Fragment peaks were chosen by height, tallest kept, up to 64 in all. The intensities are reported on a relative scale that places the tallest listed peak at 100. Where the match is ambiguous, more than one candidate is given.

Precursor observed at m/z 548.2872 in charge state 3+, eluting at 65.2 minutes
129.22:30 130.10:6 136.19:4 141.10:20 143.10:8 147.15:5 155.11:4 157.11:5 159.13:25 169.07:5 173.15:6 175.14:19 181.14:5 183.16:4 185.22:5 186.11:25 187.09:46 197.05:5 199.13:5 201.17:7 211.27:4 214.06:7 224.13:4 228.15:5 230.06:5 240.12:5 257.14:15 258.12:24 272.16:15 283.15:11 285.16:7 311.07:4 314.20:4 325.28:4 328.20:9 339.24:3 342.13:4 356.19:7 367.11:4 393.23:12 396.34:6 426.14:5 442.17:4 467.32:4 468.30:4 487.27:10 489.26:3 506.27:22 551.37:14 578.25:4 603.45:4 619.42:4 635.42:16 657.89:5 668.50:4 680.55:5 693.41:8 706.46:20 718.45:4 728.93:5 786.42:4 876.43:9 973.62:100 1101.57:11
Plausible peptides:
1. ADAANVKPGIAELSMR	secure
Monoisotopic mass: 1641.8508 Da; Bond coverage: 12 of 15; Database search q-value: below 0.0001; Residues the ladder does not order: N5-V6, G9-I10, S14-M15
Explained peaks:
129.22 30 unknown
130.10 6 unknown
136.19 4 unknown
141.10 20 unknown
143.10 8 unknown
147.15 5 unknown
155.11 4 unknown
157.11 5 y1-H2O
159.13 25 a2
169.07 5 b2-H2O
173.15 6 unknown
175.14 19 y1
181.14 5 unknown
183.16 4 unknown
185.22 5 unknown
186.11 25 unknown
187.09 46 b2
197.05 5 unknown
199.13 5 unknown
201.17 7 unknown
211.27 4 unknown
214.06 7 unknown
224.13 4 unknown
228.15 5 unknown
230.06 5 a3
240.12 5 b3-H2O
257.14 15 unknown
258.12 24 b3
272.16 15 unknown
283.15 11 unknown
285.16 7 unknown
311.07 4 unknown
314.20 4 unknown
325.28 4 unknown
328.20 9 unknown
339.24 3 unknown
342.13 4 unknown
356.19 7 unknown
367.11 4 unknown
393.23 12 y3
396.34 6 unknown
426.14 5 b5-NH3
442.17 4 unknown
467.32 4 unknown
468.30 4 unknown
487.27 10 y9(2+)
489.26 3 y4-NH3
506.27 22 y4
551.37 14 y10(2+)
578.25 4 unknown
603.45 4 unknown
619.42 4 unknown
635.42 16 y5
657.89 5 y12(2+)
668.50 4 unknown
680.55 5 unknown
693.41 8 y13(2+)
706.46 20 y6
718.45 4 unknown
728.93 5 y14(2+)
786.42 4 y15(2+)
876.43 9 y8
973.62 100 y9
1101.57 11 y10

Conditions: Species of origin: Prymnesium parvum. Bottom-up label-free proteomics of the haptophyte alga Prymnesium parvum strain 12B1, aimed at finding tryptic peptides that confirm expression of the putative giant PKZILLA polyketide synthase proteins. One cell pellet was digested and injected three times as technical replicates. Recorded for this sample: strain: 12B1; material: lyophilized cell pellet; extract: tryptic peptides (urea/SDS lysate). The sample was digested using trypsin. Instrument: Orbitrap Fusion (fragmentation by HCD). Fragments were measured at unit resolution, so match them within 0.5 m/z.